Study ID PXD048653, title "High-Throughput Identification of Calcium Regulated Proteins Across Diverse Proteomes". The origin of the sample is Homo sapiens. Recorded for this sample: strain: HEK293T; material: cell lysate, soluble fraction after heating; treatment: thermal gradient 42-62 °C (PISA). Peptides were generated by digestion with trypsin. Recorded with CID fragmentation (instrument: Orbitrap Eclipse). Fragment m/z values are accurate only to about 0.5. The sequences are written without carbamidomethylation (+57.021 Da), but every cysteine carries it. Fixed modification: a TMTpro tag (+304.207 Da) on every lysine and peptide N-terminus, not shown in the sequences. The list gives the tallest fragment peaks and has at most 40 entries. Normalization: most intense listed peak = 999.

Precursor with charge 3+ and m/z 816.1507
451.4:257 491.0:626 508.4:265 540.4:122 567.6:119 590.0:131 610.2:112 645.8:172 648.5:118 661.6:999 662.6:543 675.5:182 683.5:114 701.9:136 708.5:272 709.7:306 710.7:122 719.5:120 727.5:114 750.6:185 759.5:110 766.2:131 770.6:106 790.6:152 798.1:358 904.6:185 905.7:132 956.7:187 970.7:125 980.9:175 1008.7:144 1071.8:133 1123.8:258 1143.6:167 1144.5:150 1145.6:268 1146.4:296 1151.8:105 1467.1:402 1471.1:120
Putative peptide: EVGEAFTILSDPKK
Assignment confidence: 0.90
Mods: only the fixed ones; Calculated mass: 2445.4301 Da; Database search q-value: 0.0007; From protein: DnaJ homolog subfamily C member 7 (DNAJC7, Q99615); Location: 430-443; Residues whose order the peaks leave open: E1-E4, F6-I8, L9-D11, P12-K13
Marked peaks: 451.4 is y1 | 491.0 is y3++ | 567.6 is b8-H2O++ | 648.5 is y6++ | 719.5 is b4 | 790.6 is b5 | 980.9 is y3 | 1151.8 is b8 | 1467.1 is b11